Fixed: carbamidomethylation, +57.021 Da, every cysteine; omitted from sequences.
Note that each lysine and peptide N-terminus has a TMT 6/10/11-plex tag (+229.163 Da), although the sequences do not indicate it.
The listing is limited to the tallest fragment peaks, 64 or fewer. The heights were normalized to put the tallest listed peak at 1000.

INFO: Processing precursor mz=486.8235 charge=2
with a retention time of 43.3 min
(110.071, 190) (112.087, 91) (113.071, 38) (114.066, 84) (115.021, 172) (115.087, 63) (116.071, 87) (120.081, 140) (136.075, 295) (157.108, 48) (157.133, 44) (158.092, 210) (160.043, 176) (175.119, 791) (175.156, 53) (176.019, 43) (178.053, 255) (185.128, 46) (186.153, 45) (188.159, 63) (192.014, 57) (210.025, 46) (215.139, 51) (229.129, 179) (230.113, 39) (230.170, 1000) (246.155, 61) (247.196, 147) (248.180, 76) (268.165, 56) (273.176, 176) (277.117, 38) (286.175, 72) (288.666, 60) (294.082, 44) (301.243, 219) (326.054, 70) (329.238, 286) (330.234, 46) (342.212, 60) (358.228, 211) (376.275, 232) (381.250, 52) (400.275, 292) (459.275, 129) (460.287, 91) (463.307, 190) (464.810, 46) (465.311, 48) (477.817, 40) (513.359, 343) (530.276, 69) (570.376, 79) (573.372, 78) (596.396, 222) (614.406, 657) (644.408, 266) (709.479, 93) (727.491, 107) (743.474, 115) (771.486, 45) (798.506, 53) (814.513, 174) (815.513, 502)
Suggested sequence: VAITIAR (prob. 0.95)
Modifications: only the fixed ones
Chemical formula: C41[13C]4H82N11[15N]O11
Calculated mass: 971.6331 Da
Backbone bonds with an ion: 6 of 6
Stretches of unproven order: none
Fragment ions: y1 = 175.119 | y2 = 246.155 | y4 = 460.287 | y5 = 573.372 | y6 = 644.408 | b1 = 329.238 | b2 = 400.275 | b3 = 513.359 | b4 = 614.406 | b5 = 727.491 | y1-H2O = 157.108 | y1-NH3 = 158.092 | y2-NH3 = 229.129 | y3-NH3 = 342.212 | b4-H2O = 596.396 | b5-H2O = 709.479 | a1 = 301.243 | prec-H2O++ = 477.817 | AI-CO internal = 157.133 | AI internal = 185.128 | IT internal = 215.139 | AIT-H2O internal = 268.165 | AIT internal = 286.175 | imm(R-NH3) = 112.087 | cleaved tag = 230.170

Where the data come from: Digestion of the proteins employed trypsin.